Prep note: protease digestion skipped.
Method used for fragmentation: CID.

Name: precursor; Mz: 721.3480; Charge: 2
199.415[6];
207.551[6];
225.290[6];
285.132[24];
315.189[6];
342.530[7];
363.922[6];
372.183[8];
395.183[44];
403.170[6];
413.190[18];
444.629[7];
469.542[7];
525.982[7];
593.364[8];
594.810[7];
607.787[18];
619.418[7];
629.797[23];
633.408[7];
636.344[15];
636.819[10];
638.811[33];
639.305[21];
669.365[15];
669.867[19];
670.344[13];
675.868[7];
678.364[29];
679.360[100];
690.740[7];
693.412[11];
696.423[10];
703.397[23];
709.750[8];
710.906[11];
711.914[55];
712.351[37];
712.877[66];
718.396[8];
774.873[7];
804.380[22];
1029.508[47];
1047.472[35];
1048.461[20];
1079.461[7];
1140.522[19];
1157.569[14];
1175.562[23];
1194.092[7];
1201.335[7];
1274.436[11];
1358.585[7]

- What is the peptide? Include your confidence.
    HFQPFFNEKTF | 0.99

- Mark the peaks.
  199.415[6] ?;
207.551[6] ?;
225.290[6] ?;
285.132[24] b2;
315.189[6] ?;
342.530[7] ?;
363.922[6] ?;
372.183[8] ?;
395.183[44] b3-H2O;
403.170[6] ?;
413.190[18] b3;
444.629[7] ?;
469.542[7] ?;
525.982[7] ?;
593.364[8] ?;
594.810[7] ?;
607.787[18] ?;
619.418[7] ?;
629.797[23] b10-H2O(2+);
633.408[7] ?;
636.344[15] ?;
636.819[10] ?;
638.811[33] b10(2+);
639.305[21] b5-H2O;
669.365[15] ?;
669.867[19] ?;
670.344[13] ?;
675.868[7] ?;
678.364[29] ?;
679.360[100] ?;
690.740[7] ?;
693.412[11] ?;
696.423[10] ?;
703.397[23] ?;
709.750[8] ?;
710.906[11] ?;
711.914[55] ?;
712.351[37] parent-H2O(2+);
712.877[66] ?;
718.396[8] ?;
774.873[7] ?;
804.380[22] b6;
1029.508[47] y8;
1047.472[35] b8;
1048.461[20] ?;
1079.461[7] ?;
1140.522[19] y9-NH3;
1157.569[14] y9;
1175.562[23] b9;
1194.092[7] ?;
1201.335[7] ?;
1274.436[11] ?;
1358.585[7] ?

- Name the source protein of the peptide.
  Prothrombin (F2, P00735, Bos taurus), residues 322 to 332.

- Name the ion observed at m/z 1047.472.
  What appears at m/z 1047.472 is b8, namely the first 8 residues (HFQPFFNE), charge 1+.

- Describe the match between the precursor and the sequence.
  From the calculated m/z, 721.3486, an error of -0.8 ppm follows.